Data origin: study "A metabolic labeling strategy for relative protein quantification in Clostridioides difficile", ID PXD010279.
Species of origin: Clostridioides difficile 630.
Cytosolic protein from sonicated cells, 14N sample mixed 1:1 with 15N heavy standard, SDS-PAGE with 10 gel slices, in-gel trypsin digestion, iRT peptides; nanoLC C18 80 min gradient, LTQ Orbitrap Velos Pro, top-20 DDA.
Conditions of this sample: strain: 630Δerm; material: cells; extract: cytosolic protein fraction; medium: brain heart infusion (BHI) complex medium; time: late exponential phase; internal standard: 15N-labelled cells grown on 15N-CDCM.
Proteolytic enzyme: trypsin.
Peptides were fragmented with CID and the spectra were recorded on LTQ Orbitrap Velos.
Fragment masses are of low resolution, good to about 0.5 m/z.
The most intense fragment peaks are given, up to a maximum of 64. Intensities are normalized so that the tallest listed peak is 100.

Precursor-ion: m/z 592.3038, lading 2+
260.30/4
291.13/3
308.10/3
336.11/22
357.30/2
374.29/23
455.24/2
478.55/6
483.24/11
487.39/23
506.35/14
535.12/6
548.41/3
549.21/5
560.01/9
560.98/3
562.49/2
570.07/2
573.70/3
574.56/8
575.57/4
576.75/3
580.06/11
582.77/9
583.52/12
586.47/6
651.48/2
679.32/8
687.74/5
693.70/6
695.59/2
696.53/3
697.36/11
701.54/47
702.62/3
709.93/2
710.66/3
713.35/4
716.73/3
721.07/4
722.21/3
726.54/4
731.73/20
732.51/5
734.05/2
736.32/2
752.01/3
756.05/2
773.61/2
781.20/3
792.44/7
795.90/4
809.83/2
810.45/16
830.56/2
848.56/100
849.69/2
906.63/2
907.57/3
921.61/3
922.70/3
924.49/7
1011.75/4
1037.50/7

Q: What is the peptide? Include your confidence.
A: DGYFDVLNIK
Assignment confidence: high, 99%
Close rivals: -

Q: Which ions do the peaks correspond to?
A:
260.30 y2
308.10 a3
336.11 b3
357.30 y3-NH3
374.29 y3
455.24 a4
483.24 b4
487.39 y4
506.35 y8(2+)
583.52 precursor-H2O(2+)
586.47 y5
679.32 b6-H2O
697.36 b6
701.54 y6
702.62 y6 isotope
792.44 b7-H2O
810.45 b7
830.56 y7-H2O
848.56 y7
849.69 y7 isotope
924.49 b8
1037.50 b9

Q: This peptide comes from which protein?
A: Uncharacterized protein (CD630_16420, Q186J5), residues 279 to 288.

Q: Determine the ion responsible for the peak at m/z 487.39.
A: m/z 487.39 is identified as y4, representing the last 4 residues (LNIK), charge 1+.

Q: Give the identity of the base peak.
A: Peak m/z 848.56 -> y7: the last 7 residues (FDVLNIK), charge 1+.

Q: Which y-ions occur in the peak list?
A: y2, y3, y4, y5, y6, y7 and y8.